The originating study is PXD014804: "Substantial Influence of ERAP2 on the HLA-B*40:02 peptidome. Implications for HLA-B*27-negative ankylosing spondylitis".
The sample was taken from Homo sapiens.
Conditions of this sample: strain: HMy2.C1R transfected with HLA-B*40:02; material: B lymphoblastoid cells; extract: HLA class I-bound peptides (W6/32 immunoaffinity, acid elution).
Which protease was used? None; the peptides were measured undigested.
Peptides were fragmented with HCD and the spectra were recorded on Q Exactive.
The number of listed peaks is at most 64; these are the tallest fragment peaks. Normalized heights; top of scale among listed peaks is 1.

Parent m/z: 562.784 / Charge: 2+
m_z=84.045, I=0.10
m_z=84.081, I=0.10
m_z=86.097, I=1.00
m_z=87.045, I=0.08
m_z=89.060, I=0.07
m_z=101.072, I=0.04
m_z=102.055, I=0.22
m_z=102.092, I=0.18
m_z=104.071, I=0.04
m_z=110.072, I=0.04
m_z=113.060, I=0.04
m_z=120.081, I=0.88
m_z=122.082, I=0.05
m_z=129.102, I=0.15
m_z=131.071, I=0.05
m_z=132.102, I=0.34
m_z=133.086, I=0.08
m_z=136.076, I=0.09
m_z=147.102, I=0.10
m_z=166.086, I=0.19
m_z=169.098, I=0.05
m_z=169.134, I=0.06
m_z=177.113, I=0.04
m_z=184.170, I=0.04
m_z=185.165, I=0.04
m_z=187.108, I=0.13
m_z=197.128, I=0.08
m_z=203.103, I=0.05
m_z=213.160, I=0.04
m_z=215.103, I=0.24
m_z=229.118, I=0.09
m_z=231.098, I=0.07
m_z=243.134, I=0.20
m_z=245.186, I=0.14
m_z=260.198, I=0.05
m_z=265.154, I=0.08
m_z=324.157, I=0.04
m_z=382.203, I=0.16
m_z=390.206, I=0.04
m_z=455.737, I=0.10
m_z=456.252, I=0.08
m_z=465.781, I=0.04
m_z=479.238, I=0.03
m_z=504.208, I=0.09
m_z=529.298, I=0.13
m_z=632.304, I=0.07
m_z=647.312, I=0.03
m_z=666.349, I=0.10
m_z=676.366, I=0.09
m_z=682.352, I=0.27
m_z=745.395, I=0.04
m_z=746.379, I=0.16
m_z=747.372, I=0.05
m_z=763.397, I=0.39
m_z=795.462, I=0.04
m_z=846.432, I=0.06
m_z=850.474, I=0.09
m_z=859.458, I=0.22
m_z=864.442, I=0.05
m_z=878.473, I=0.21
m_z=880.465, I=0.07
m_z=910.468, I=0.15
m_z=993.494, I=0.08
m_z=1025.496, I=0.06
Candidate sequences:
1. VDFPYQDKL - 99%
Molecular formula: C53H77N11O16
Calculated monoisotopic mass: 1123.5550 Da
Taxon: Homo sapiens
Neutral mass: 1123.553 Da
Explained peaks:
m_z=84.045, I=0.10, assignment=Q-17 immonium
m_z=84.081, I=0.10, assignment=K-17 immonium
m_z=86.097, I=1.00, assignment=L/I immonium
m_z=87.045, I=0.08, assignment=unknown
m_z=89.060, I=0.07, assignment=unknown
m_z=101.072, I=0.04, assignment=Q immonium
m_z=102.055, I=0.22, assignment=unknown
m_z=102.092, I=0.18, assignment=unknown
m_z=104.071, I=0.04, assignment=unknown
m_z=110.072, I=0.04, assignment=unknown
m_z=113.060, I=0.04, assignment=unknown
m_z=120.081, I=0.88, assignment=F immonium
m_z=122.082, I=0.05, assignment=unknown
m_z=129.102, I=0.15, assignment=unknown
m_z=131.071, I=0.05, assignment=unknown
m_z=132.102, I=0.34, assignment=y1
m_z=133.086, I=0.08, assignment=unknown
m_z=136.076, I=0.09, assignment=Y immonium
m_z=147.102, I=0.10, assignment=unknown
m_z=166.086, I=0.19, assignment=unknown
m_z=169.098, I=0.05, assignment=unknown
m_z=169.134, I=0.06, assignment=unknown
m_z=177.113, I=0.04, assignment=unknown
m_z=184.170, I=0.04, assignment=unknown
m_z=185.165, I=0.04, assignment=unknown
m_z=187.108, I=0.13, assignment=a2
m_z=197.128, I=0.08, assignment=unknown
m_z=203.103, I=0.05, assignment=unknown
m_z=213.160, I=0.04, assignment=unknown
m_z=215.103, I=0.24, assignment=b2
m_z=229.118, I=0.09, assignment=unknown
m_z=231.098, I=0.07, assignment=unknown
m_z=243.134, I=0.20, assignment=unknown
m_z=245.186, I=0.14, assignment=unknown
m_z=260.198, I=0.05, assignment=y2
m_z=265.154, I=0.08, assignment=unknown
m_z=324.157, I=0.04, assignment=unknown
m_z=382.203, I=0.16, assignment=y6^2+
m_z=390.206, I=0.04, assignment=unknown
m_z=455.737, I=0.10, assignment=y7^2+
m_z=456.252, I=0.08, assignment=unknown
m_z=465.781, I=0.04, assignment=unknown
m_z=479.238, I=0.03, assignment=unknown
m_z=504.208, I=0.09, assignment=internal-PYQD
m_z=529.298, I=0.13, assignment=unknown
m_z=632.304, I=0.07, assignment=internal-PYQDK
m_z=647.312, I=0.03, assignment=unknown
m_z=666.349, I=0.10, assignment=y5
m_z=676.366, I=0.09, assignment=unknown
m_z=682.352, I=0.27, assignment=unknown
m_z=745.395, I=0.04, assignment=y6-18
m_z=746.379, I=0.16, assignment=y6-17
m_z=747.372, I=0.05, assignment=unknown
m_z=763.397, I=0.39, assignment=y6
m_z=795.462, I=0.04, assignment=unknown
m_z=846.432, I=0.06, assignment=unknown
m_z=850.474, I=0.09, assignment=unknown
m_z=859.458, I=0.22, assignment=unknown
m_z=864.442, I=0.05, assignment=unknown
m_z=878.473, I=0.21, assignment=unknown
m_z=880.465, I=0.07, assignment=unknown
m_z=910.468, I=0.15, assignment=y7
m_z=993.494, I=0.08, assignment=unknown
m_z=1025.496, I=0.06, assignment=y8